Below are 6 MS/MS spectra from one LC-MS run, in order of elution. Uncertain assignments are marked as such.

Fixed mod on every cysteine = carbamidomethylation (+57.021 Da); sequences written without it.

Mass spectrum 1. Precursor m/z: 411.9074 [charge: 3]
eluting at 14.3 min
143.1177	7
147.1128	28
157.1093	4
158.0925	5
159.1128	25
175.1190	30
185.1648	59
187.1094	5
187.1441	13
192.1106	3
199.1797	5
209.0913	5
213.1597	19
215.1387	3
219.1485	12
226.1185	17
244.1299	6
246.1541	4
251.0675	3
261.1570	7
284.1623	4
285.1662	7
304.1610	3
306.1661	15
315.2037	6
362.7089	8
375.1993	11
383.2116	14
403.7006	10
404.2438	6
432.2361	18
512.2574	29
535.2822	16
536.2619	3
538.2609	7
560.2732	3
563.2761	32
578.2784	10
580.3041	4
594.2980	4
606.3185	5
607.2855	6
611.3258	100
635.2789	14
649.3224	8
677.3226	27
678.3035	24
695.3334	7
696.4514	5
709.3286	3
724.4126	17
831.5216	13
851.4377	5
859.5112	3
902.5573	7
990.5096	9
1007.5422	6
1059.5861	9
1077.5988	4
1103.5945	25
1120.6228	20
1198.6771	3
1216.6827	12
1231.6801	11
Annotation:
157.1093	y1-H2O
158.0925	y1-NH3
175.1190	y1
199.1797	a2
304.1610	y2
375.1993	y3
538.2609	y4
635.2789	y5-NH3
696.4514	b6
709.3286	y6
831.5216	a7
851.4377	y7
859.5112	b7
990.5096	y8-NH3
1007.5422	y8
1059.5861	b9
1103.5945	y9-NH3
1120.6228	y9
Candidate: LLRK(me)GNYAER
Posterior probability: 0.90
Molecular formula: C54H92N18O15; Calculated monoisotopic mass: 1232.6990 Da; Bond coverage: 8 of 9; Measured neutral mass: 1232.700 Da; Residues the ladder does not order: G5-N6

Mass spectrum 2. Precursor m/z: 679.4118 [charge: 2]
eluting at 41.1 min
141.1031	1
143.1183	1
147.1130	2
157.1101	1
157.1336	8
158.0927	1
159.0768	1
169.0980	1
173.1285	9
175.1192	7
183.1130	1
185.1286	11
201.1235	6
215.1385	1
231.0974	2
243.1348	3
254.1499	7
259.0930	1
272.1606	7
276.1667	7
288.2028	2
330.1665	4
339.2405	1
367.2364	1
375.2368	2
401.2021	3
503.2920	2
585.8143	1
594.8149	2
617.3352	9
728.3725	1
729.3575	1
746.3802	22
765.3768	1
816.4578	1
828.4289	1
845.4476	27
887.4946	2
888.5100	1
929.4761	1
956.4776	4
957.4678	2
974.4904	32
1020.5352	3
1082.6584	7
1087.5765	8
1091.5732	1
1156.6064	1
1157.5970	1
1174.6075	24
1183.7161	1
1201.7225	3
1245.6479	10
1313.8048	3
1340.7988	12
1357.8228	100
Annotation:
157.1101	y1-H2O
158.0927	y1-NH3
175.1192	y1
276.1667	y2
1082.6584	b9
1183.7161	b10
1201.7225	y10
1357.8228	parent
Candidate: RTLLIK(fo)TVETR
Posterior probability: 0.40
Measured neutral mass: 1356.809 Da

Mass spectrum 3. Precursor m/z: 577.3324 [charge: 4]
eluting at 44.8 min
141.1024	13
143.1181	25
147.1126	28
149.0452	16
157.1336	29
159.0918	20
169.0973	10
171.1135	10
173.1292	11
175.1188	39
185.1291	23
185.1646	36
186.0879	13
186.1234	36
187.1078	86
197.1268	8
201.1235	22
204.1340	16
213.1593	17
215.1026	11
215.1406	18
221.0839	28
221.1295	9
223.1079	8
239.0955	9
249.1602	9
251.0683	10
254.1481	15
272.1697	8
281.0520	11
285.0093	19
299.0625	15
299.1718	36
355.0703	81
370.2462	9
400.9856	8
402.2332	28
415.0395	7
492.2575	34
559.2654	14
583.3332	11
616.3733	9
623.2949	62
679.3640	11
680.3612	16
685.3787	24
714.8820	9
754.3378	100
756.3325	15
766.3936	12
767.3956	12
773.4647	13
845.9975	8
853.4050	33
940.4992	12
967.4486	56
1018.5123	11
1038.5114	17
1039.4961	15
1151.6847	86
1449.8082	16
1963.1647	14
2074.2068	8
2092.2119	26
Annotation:
147.1126	y1
186.1234	y2-H2O
187.1078	a2
204.1340	y2
215.1026	b2
402.2332	y4
583.3332	b10++
1963.1647	y18
2074.2068	y19-H2O
2092.2119	y19
Candidate: DVEVVRPLEKEAVGQLK(me)PTGK
Posterior probability: 0.25
Alternative assignments: DVEVVRPLEK(me)EAVGQLKPTGK 0.05
Measured neutral mass: 2305.300 Da

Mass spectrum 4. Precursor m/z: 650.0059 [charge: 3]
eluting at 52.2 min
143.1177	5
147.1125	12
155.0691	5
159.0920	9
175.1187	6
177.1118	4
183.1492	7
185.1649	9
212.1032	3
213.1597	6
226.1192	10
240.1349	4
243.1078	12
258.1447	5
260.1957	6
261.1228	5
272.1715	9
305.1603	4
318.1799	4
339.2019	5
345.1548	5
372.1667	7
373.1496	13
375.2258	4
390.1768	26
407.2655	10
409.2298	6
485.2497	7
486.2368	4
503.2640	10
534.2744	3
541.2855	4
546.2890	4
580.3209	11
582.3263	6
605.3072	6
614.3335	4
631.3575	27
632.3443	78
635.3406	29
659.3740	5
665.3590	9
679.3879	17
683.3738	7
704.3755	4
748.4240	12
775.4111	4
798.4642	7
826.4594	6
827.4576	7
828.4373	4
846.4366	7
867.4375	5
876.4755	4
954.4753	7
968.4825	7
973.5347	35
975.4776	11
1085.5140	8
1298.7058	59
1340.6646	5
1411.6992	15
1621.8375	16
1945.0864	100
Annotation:
147.1125	y1
226.1192	b4-H2O++
240.1349	b2-H2O
258.1447	b2
339.2019	internal PQL
375.2258	y3
582.3263	b5
635.3406	y5
665.3590	b6-H2O
683.3738	b6
748.4240	y6
846.4366	b7
876.4755	y7
973.5347	y8
975.4776	b8
Candidate: KEPNLTYEPQLPYVEK
Posterior probability: 0.99
Molecular formula: C90H138N20O28; Calculated monoisotopic mass: 1946.9989 Da; Bond coverage: 10 of 15; Protein's organism: Homo sapiens; Measured neutral mass: 1946.996 Da; Residues the ladder does not order: K1-E2, P3-L5, P12-Y13, V14-E15

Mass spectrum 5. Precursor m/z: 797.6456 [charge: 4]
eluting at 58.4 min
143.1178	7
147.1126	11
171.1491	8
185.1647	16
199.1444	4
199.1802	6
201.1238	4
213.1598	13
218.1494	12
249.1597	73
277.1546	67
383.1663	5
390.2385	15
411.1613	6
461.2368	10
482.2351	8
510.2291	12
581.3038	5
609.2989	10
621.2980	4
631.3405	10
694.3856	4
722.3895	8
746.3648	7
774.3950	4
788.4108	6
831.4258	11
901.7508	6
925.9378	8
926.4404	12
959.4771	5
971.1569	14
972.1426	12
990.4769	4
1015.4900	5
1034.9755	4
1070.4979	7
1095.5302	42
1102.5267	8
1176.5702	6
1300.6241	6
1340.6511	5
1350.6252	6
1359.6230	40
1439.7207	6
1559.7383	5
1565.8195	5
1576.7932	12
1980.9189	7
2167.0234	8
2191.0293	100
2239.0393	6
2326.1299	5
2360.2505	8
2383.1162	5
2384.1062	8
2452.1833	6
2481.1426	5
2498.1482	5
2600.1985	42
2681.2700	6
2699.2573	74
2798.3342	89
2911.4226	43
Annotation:
147.1126	y1
171.1491	internal VV-CO
185.1647	internal IV-CO
199.1444	internal VV
201.1238	y2-NH3
213.1598	internal IV
218.1494	y2
249.1597	a2
277.1546	b2
390.2385	b3
411.1613	internal TDGH
461.2368	y4
631.3405	y6
746.3648	y7
925.9378	y17++
926.4404	y17++ isotope
971.1569	y27+++
1095.5302	y20++
1102.5267	y11
1359.6230	y13
2384.1062	y22
2481.1426	y23-H2O
2600.1985	y24
2681.2700	y25-H2O
2699.2573	y25
2798.3342	y26
2911.4226	y27
Candidate: YLIVVTDGHPLEGYK(me)EPCGGLEDAVNEAK
Posterior probability: 0.75
Alternative assignments: YLIVVTDGHPLEGYKE(me)PCGGLEDAVNEAK 0.10
Protein's organism: Homo sapiens; Measured neutral mass: 3186.553 Da

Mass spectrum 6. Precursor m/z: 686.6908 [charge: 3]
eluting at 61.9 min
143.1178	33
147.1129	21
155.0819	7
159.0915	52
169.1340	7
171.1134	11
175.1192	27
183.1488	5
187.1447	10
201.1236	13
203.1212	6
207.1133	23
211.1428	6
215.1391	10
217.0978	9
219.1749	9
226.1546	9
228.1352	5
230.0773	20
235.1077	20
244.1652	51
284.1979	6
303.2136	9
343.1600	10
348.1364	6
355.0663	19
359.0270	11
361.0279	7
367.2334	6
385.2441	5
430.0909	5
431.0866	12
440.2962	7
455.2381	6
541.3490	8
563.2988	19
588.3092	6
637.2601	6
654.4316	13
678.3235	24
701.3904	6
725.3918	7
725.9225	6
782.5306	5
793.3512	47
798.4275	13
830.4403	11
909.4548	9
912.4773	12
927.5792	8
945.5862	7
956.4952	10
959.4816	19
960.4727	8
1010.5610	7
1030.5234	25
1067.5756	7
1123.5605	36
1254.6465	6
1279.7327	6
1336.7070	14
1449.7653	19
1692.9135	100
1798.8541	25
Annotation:
147.1129	y1
207.1133	a2
217.0978	b2-H2O
226.1546	y2-H2O
235.1077	b2
244.1652	y2
348.1364	b3-H2O
798.4275	y15++
912.4773	y17++
1010.5610	y9
1067.5756	y10
1692.9135	y16
Candidate: FSMPSLK(me)GEGPEVDVNLPK
Posterior probability: 0.35
Alternative assignments: FSMPSLKGE(me)GPEVDVNLPK 0.05
Measured neutral mass: 2057.051 Da

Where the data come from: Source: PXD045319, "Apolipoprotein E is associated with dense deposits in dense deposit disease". The origin of the sample is Homo sapiens. The study compares the glomerular proteome of two forms of C3 glomerulopathy, dense deposit disease and C3 glomerulonephritis, to explain why deposits appear dense only in dense deposit disease. Glomeruli were laser-microdissected from kidney biopsies of patient cases and controls and analysed by label-free LC-MS/MS. Experimental condition: material: laser-microdissected glomeruli (FFPE kidney biopsy); clinical group: C3 glomerulonephritis. Proteolysis was carried out with trypsin.